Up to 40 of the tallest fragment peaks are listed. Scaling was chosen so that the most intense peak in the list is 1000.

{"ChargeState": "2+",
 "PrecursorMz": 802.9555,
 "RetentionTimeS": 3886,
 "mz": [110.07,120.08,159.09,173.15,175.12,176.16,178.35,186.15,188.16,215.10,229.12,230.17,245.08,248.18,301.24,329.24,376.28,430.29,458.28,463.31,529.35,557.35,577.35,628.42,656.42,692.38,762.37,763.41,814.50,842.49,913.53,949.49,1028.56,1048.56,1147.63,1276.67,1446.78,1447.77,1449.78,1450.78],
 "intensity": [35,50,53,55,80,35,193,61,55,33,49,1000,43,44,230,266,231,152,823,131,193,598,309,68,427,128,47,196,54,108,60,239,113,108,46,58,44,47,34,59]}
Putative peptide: [+229.1629]-VEVVWADNSK[+229.1629]
Estimated probability: 0.99
Modifications: a TMT 6/10/11-plex tag on the N-terminus and a TMT 6/10/11-plex tag on K10
Elemental formula: C67[13C]8H119N15[15N]2O21
Share of listed intensity explained: 86%
Bond coverage: 9 of 9
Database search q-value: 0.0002
Order not shown by the fragments: none
Ion assignments: 376.28 -> y1, 463.31 -> y2, 577.35 -> y3, 692.38 -> y4, 763.41 -> y5, 949.49 -> y6, 1048.56 -> y7, 1147.63 -> y8, 1276.67 -> y9, 329.24 -> b1, 458.28 -> b2, 557.35 -> b3, 656.42 -> b4, 842.49 -> b5, 913.53 -> b6, 1028.56 -> b7, 301.24 -> a1, 430.29 -> a2, 529.35 -> a3, 628.42 -> a4, 814.50 -> a5, 229.12 -> int EV, 159.09 -> immonium W, 230.17 -> cleaved tag

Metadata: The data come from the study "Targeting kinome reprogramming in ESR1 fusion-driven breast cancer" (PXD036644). The study covers Homo sapiens and Mus musculus. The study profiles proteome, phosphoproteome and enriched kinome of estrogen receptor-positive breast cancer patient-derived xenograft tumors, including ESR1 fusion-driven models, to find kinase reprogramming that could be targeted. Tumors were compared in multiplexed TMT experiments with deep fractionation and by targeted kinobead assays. Cleavage enzyme: trypsin. MS/MS on LTQ Orbitrap, fragmentation by HCD.